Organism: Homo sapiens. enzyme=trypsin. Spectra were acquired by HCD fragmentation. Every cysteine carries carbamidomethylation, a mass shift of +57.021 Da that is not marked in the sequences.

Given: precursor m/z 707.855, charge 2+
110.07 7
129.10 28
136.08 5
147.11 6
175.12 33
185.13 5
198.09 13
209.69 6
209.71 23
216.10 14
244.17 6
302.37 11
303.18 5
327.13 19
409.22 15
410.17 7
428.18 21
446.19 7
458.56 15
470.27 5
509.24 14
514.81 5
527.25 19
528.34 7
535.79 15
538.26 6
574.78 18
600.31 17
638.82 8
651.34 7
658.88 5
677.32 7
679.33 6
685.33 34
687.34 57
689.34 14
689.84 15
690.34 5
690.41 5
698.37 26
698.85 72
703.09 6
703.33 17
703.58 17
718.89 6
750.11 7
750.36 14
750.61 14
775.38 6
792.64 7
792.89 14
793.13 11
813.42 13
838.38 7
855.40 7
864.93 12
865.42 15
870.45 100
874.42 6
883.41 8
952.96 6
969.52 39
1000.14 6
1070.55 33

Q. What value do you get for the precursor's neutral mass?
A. Multiplying (m/z − 1.00728) by 2 gives a neutral mass of 1413.695 Da.

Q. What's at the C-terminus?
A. Residue: arginine (R).

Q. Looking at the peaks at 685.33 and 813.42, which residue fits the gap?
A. The spacing comes out at 128.09. That corresponds to lysine (K), residue mass 128.09.

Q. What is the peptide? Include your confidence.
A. {"GGTETVGKFEFSR": "fairly high, 90%"}

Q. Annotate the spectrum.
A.
ion	m/z
y1	175.12
b3-H2O	198.09
b3	216.10
b4-H2O	327.13
y3	409.22
b5-H2O	428.18
b5	446.19
b6-H2O	527.25
y9++	535.79
y4	538.26
y10++	600.31
y5	685.33
parent-H2O++	698.85
y6	813.42
y7	870.45
y8	969.52
y9	1070.55

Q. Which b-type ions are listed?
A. b3 and b5.

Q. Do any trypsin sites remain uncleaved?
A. Total missed: 1 (after K8).

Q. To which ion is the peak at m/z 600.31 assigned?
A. That peak, m/z 600.31, is y10++: the last 10 residues (ETVGKFEFSR), charge 2+.

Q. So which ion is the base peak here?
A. m/z 870.45 represents y7, namely the last 7 residues (GKFEFSR), charge 1+.